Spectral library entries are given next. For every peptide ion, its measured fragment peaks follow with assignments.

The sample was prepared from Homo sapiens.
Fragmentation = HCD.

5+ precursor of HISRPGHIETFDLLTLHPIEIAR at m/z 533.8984
183.150 74 PI-CO internal
185.128 43 IA internal
187.144 53 LT-CO internal
197.129 48 LT-H2O internal
199.180 48
201.124 66 IS internal
206.129 25
211.145 47 PI internal
212.149 68
215.140 58 LT internal
221.129 45
223.156 420 a2
234.133 27
251.151 372 b2
310.214 22
325.234 53
340.188 59 PIE internal
345.225 60
349.714 23 y6²⁺
352.198 120 TLH internal
359.241 50 y3
361.198 49
364.151 23 TFD internal
371.202 55
379.214 178
393.213 264 b7²⁺
409.239 71 y7-H2O²⁺
418.243 125 y7²⁺
435.758 83
438.317 27
449.756 86 b8²⁺
453.272 22 PIEI internal
458.311 57
488.284 78 y4
492.294 25
494.281 28 b4
500.222 22
514.277 214 b9²⁺
525.310 62 y9²⁺
536.298 23
536.802 23
542.793 47
555.799 145 b10-H2O²⁺
564.801 125 b10²⁺
581.851 55 y10²⁺
600.823 51
601.370 50 y5
648.355 58 b6
660.345 24
665.341 83
688.469 25
695.846 207 b12²⁺
698.421 999 y6
757.424 23 a7
777.405 82
785.420 130 b7
821.448 23
835.481 211 y7
860.438 28
948.562 26 y8
951.490 28
1049.611 96 y9
1140.553 108
1253.640 73
How sure: 99%

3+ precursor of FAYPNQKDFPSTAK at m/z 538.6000
120.073 54
120.081 999 imm F
129.102 313 y1-H2O
130.086 185 y1-NH3
136.076 571 imm Y
143.117 42
147.112 135 y1
149.044 43
159.091 154
167.055 138
173.128 41
175.119 43
191.118 391 a2
200.140 42 y2-H2O
201.122 44 y2-NH3
207.113 44
212.103 77 PN internal
218.150 72 y2
219.112 257 b2
284.007 47
299.061 629
301.060 693
319.198 50 y3
340.161 49 PNQ internal
361.026 66
380.211 83
391.196 57 KDF internal
417.033 323
464.957 43
465.898 45 y12³⁺
471.905 63
473.274 66
481.233 231
496.985 54
502.679 60
503.282 193 y5
505.106 77
516.673 45
532.961 49
547.693 42
565.280 55
567.793 51
568.289 54 y10²⁺
607.807 58 y11-H2O²⁺
616.818 787 y11²⁺
649.320 72
650.350 150 y6
689.340 58 y12-H2O²⁺
698.349 418 y12²⁺
706.373 49
707.366 52
707.616 51
707.854 76
733.860 69 y13²⁺
741.414 48
758.416 55
759.414 152
765.369 134 y7
847.475 56
887.414 52
961.454 50
967.478 75
1004.488 56 y9-NH3
1135.578 64 y10
How sure: 90%

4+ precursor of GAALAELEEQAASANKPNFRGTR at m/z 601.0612
101.060 122
101.071 294 a2
102.055 103 imm E
107.071 72
113.060 83
120.081 74 imm F
123.081 96
129.055 111
129.066 510 b2
129.102 301
133.086 999
139.075 76
145.086 216
151.096 518
155.070 110
155.081 522
157.134 443 AL-CO internal
171.100 71
173.092 198 AE-CO internal
175.060 114
175.119 80 y1
177.112 277
185.081 100
185.128 329 AL internal
189.113 79
195.123 471
197.128 77
200.103 971 b3
201.087 542 AE internal
215.138 349 EL-CO internal
217.107 227
239.148 290
242.150 77
243.135 103 EL internal
245.100 80
261.133 91
285.193 222
299.148 173
311.138 71
313.161 115
314.171 184 LAE internal
329.155 255
343.173 113
356.228 93
372.177 81 ELE internal
543.611 114
580.812 99 y10²⁺
582.867 512
592.821 100
592.962 79
618.887 252
624.333 576 y11²⁺
630.654 118
659.852 663 y12²⁺
673.336 78 y18³⁺
695.372 955 y13²⁺
750.883 253 y14-NH3²⁺
759.396 619 y14²⁺
814.913 91 y15-H2O²⁺
815.401 103 y15-NH3²⁺
823.919 862 y15²⁺
879.923 118 y16-NH3²⁺
888.442 783 y16²⁺
944.978 465 y17²⁺
How sure: 99%